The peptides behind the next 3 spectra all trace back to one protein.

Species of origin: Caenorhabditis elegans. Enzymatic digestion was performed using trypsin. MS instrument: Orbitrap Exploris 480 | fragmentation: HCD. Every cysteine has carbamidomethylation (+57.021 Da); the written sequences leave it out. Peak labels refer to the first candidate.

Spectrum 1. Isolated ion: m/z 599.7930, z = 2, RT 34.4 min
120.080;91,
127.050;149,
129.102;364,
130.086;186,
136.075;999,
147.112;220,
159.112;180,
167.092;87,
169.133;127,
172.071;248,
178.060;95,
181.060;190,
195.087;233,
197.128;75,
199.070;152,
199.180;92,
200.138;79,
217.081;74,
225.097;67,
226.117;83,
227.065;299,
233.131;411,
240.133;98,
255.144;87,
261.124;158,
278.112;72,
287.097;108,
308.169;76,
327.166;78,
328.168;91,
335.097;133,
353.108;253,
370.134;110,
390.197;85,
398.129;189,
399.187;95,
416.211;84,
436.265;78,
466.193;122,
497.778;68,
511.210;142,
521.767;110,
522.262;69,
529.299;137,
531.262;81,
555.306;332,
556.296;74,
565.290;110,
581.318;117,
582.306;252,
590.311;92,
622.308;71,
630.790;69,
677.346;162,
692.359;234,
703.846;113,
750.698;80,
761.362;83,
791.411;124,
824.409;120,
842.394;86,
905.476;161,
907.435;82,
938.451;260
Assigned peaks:
  147.112 y(1)
  390.197 y(3)
  590.311 y(5)
  677.346 y(6)
  824.409 y(7)
  938.451 y(8)
  261.124 b(2)
  129.102 y(1)-18
  130.086 y(1)-17
  197.128 b(2)-64
  233.131 a(2)
  120.080 immonium F
Peptide call: M(ox)LNFSSLNEK
Match confidence: 0.99

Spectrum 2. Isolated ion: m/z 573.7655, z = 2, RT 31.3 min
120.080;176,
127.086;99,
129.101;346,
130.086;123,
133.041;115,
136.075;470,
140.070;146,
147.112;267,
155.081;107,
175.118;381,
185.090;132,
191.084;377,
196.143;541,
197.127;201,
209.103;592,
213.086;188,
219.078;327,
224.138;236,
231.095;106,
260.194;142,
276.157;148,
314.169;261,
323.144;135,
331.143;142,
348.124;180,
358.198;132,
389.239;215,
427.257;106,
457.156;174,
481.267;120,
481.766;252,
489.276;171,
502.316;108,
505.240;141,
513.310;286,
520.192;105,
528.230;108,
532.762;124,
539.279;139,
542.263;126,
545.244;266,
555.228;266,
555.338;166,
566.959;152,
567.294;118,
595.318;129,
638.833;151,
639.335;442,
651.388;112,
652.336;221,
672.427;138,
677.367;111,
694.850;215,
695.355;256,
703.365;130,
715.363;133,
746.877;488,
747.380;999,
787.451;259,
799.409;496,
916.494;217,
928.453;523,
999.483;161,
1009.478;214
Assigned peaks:
  175.118 y(1)
  489.276 y(4)
  652.336 y(5)
  799.409 y(6)
  928.453 y(7)
  999.483 y(8)
  219.078 b(2)
  348.124 b(3)
  155.081 b(2)-64
  191.084 a(2)
  120.080 immonium F
  136.075 immonium Y
Peptide call: M(ox)AEFYNSLR
Match confidence: 0.99

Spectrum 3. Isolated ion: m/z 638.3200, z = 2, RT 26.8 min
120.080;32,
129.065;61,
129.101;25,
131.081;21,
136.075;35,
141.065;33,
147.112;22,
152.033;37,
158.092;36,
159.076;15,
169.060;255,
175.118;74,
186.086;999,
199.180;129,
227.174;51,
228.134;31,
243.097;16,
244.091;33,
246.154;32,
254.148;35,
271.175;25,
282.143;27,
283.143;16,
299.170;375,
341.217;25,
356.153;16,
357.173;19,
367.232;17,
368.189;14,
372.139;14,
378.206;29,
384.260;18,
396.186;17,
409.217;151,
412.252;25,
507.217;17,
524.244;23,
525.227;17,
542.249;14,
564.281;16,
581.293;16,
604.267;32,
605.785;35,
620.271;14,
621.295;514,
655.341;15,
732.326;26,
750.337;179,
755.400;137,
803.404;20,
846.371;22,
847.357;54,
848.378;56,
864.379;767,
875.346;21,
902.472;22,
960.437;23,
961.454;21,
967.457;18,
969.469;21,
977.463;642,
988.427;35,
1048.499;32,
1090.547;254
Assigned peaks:
  175.118 y(1)
  246.154 y(2)
  409.217 y(3)
  524.244 y(4)
  621.295 y(5)
  750.337 y(6)
  864.379 y(7)
  977.463 y(8)
  1090.547 y(9)
  186.086 b(2)
  299.170 b(3)
  412.252 b(4)
  655.341 b(6)
  507.217 y(4)-17
  604.267 y(5)-17
  732.326 y(6)-18
  846.371 y(7)-18
  847.357 y(7)-17
  960.437 y(8)-17
  169.060 b(2)-17
  282.143 b(3)-17
  158.092 a(2)
  271.175 a(3)
  384.260 a(4)
  199.180 internal II-28
  227.174 internal II
  228.134 internal IN
  244.091 internal NE
  341.217 internal IIN
  357.173 internal INE
  136.075 immonium Y
Peptide call: GQIINEPDYAR
Match confidence: 0.99

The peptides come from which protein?
SWI/SNF chromatin remodeling complex subunit swsn-7 (swsn-7, Q09441).

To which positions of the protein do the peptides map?
MAEFYNSLR (27-35), GQIINEPDYAR (163-173), MLNFSSLNEK (1193-1202).

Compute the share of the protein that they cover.
Sequence coverage: 30/1244 residues, 2%.